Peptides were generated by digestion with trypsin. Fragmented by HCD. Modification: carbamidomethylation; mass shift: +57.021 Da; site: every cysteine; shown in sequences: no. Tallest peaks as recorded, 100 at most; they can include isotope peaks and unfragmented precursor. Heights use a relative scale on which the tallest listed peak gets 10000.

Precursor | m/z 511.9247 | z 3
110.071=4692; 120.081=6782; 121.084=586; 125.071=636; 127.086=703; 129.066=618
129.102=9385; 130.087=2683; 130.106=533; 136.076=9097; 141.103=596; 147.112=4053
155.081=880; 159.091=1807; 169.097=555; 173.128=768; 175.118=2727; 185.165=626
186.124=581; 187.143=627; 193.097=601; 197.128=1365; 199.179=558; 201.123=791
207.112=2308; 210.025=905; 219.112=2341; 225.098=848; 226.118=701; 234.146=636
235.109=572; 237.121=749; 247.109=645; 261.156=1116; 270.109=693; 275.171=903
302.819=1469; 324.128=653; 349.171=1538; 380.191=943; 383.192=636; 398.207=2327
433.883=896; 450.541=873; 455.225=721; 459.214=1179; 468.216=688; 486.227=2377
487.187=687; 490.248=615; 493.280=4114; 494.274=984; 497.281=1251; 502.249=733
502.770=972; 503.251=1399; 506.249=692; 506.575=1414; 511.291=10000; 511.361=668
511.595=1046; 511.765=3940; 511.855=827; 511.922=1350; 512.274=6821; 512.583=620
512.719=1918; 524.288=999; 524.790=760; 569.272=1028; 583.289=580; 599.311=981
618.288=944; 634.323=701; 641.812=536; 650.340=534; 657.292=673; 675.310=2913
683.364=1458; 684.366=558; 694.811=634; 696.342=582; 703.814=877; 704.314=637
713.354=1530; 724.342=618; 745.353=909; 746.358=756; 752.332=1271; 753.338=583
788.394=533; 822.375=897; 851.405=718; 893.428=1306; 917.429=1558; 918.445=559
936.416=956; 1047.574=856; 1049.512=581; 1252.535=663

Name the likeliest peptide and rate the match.
YADHPPAVWVHNK (almost certain, 99%)

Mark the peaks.
* 129.102 = y1-H2O
* 136.076 = Imm-Y
* 110.071 = Imm-H
* 147.112 = y1
* 130.087 = y1-NH3
* 398.207 = y3
* 207.112 = a2
* 159.091 = Imm-W
* 683.364 = y5
* 511.922 = precursor^3
* 752.332 = b7
* 497.281 = y4
* 261.156 = y2
* 524.288 = y9^2
* 1047.574 = y9
* 524.790 = y9^2 13C
* 851.405 = b8
* 506.249 = precursor-NH3^3
* 487.187 = b4
* 324.128 = internal ADH
* 724.342 = a7
* 753.338 = b7 13C
* 235.109 = b2
* 684.366 = y5 13C
* 641.812 = y11-NH3^2
* 650.340 = y11^2
* 130.106 = y1-H2O 13C

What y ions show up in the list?
y1, y2, y3, y4, y5, y9 and y11.

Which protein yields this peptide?
Oxidoreductase NAD-binding domain-containing protein 1 (Oxnad1, Q8VE38), residues 131 to 143.